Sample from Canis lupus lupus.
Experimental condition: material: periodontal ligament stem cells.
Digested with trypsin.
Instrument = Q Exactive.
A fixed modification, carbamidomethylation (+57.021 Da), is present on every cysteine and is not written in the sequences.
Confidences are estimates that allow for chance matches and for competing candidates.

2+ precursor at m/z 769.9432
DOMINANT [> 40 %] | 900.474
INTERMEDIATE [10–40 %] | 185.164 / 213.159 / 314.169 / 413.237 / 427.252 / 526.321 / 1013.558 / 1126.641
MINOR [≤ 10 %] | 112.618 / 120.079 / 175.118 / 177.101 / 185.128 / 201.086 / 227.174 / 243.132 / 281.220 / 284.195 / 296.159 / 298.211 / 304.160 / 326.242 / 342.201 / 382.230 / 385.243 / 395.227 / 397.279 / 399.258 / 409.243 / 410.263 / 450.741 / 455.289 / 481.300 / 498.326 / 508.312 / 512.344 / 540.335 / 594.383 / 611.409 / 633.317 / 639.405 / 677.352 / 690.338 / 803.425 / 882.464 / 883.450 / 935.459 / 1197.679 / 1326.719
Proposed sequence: VLEALLPLGSLEER
Estimated probability: 99%
Elemental formula: C69H119N17O22
Calculated monoisotopic mass: 1537.8716 Da
Precursor mass error: +0.2 ppm
Bonds covered: 10 of 13
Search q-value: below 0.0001
Observed mass: 1537.872 Da
Fragment matches: {"y1": 175.118, "y2": 304.160, "y5": 633.317, "y6": 690.338, "y7": 803.425, "y8": 900.474, "y8 2+": 450.741, "y9": 1013.558, "y10": 1126.641, "y11": 1197.679, "y12": 1326.719, "b2": 213.159, "b3": 342.201, "b4": 413.237, "b5": 526.321, "b6": 639.405, "y8-H2O": 882.464, "y8-NH3": 883.450, "b4-H2O": 395.227, "b5-H2O": 508.312, "a2": 185.164, "a4": 385.243, "a5": 498.326, "a6": 611.409, "int(AL)": 185.128, "int(EA)": 201.086, "int(LL)": 227.174, "int(LE)": 243.132, "int(LEA-H2O)": 296.159, "int(ALL)": 298.211, "int(LEA)": 314.169, "int(LEAL)": 427.252}